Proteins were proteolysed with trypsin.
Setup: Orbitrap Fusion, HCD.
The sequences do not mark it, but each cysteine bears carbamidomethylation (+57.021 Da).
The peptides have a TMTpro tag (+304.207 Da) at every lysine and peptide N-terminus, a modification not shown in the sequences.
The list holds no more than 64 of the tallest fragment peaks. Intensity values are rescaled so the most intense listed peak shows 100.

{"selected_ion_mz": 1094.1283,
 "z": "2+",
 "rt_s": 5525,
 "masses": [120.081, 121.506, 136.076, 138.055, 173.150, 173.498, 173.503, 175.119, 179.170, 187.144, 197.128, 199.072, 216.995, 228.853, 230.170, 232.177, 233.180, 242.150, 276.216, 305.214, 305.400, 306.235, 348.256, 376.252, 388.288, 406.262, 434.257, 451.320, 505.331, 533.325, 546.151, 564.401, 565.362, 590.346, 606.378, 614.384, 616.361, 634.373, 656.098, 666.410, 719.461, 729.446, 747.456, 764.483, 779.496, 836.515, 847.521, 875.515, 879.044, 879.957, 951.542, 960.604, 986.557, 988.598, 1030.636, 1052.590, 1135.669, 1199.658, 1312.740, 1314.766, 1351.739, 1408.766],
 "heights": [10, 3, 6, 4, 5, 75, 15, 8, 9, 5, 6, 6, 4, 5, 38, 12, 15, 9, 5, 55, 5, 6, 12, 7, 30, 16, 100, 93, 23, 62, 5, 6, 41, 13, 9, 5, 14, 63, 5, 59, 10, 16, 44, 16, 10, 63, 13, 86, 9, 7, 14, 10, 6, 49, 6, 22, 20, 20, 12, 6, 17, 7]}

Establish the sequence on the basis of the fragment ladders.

The precursor at m/z 1094.1283 with charge 2+ has a neutral mass of 2186.242 Da.

The y series is read from the C-terminus and starts from water plus a proton (19.018):
y1 451.320: +432.302 = K(+304.21)
y2 565.362: +114.042 = N
y3 666.410: +101.048 = T
y4 779.496: +113.086 = L/I
y5 836.515: +57.019 = G
y6 951.542: +115.027 = D
y7 1052.590: +101.048 = T
y8 1199.658: +147.068 = F
y9 1312.740: +113.082 = L/I
Step from the final y ion to the whole peptide (MH+): 874.51 = an unassigned stretch

b ions: N-terminus first, starting mass one proton (1.007):
b1 434.257: +433.250 = E with the terminal +304.21
b2 533.325: +99.068 = V
b3 634.373: +101.048 = T
b4 747.456: +113.083 = L/I
b5 875.515: +128.059 = Q
b6 988.598: +113.083 = L/I
b7 1135.669: +147.071 = F
b9 1351.739: +216.070 = a gap (could be D + T, or E + S, in either order)
b10 1408.766: +57.027 = G

With a calculated mass of 2186.244 Da, EVTLQLFTDGITNK is the matched peptide. Note that the steps do not separate L from I.

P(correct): 0.99
Peaks accounted for: 120.08 (immonium F), 242.15 (internal LQ), 305.21 (cleaved tag), 406.26 (a1), 434.26 (b1), 451.32 (y1), 505.33 (a2), 533.33 (b2), 565.36 (y2), 606.38 (a3), 616.36 (b3-H2O), 634.37 (b3), 666.41 (y3), 719.46 (a4), 729.45 (b4-H2O), 747.46 (b4), 779.50 (y4), 836.52 (y5), 847.52 (a5), 875.52 (b5), 951.54 (y6), 960.60 (a6), 988.60 (b6), 1052.59 (y7), 1135.67 (b7), 1199.66 (y8), 1312.74 (y9), 1351.74 (b9), 1408.77 (b10)